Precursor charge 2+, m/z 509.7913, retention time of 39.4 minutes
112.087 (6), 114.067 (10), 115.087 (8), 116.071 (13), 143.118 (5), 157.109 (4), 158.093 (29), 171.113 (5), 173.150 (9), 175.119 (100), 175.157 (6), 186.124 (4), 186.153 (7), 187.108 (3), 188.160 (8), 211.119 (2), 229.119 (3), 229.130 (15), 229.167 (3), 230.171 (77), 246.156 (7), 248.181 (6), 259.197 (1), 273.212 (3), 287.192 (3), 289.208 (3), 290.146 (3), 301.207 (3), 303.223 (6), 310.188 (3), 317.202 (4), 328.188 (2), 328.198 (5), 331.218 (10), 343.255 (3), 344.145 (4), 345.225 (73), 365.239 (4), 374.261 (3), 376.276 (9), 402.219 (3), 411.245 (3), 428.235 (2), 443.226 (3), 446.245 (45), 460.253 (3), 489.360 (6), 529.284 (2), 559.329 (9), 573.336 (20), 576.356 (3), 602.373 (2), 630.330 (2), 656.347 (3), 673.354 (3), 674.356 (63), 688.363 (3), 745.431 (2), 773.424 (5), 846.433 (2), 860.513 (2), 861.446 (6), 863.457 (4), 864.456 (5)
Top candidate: [TMT6plex]-TDIDVAR
Match confidence: 0.99
Molecular formula: C40[13C]4H76N11[15N]O15
Calculated mass: 1017.5658 Da
Precursor mass error: +2.2 ppm
Explained intensity: 75%
Backbone bonds with an ion: 6 of 6
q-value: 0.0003
Order taken from the database: none
Marked peaks: [(112.087, "imm R-NH3"), (143.118, "internal VA-CO"), (157.109, "y1-H2O"), (158.093, "y1-NH3"), (171.113, "internal VA"), (175.119, "y1"), (229.119, "internal DI"), (229.130, "y2-NH3"), (230.171, "cleaved tag"), (246.156, "y2"), (303.223, "a1"), (328.188, "internal IDV"), (328.198, "y3-NH3"), (331.218, "b1"), (344.145, "internal DID"), (345.225, "y3"), (428.235, "b2-H2O"), (443.226, "y4-NH3"), (446.245, "b2"), (460.253, "y4"), (559.329, "b3"), (573.336, "y5"), (656.347, "b4-H2O"), (674.356, "b4"), (688.363, "y6"), (745.431, "a5"), (773.424, "b5")]

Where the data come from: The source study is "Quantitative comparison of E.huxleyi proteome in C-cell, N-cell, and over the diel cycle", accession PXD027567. Species: Emiliania huxleyi. Cells sonicated in SDS buffer, FASP/on-filter tryptic digest, TMT labelling, C18 desalting; nanoLC (EASY-nLC 1000, C18, 4 h gradient) on Q Exactive HF. Protein digestion was performed with trypsin. Spectra from Q Exactive HF, fragmentation method HCD.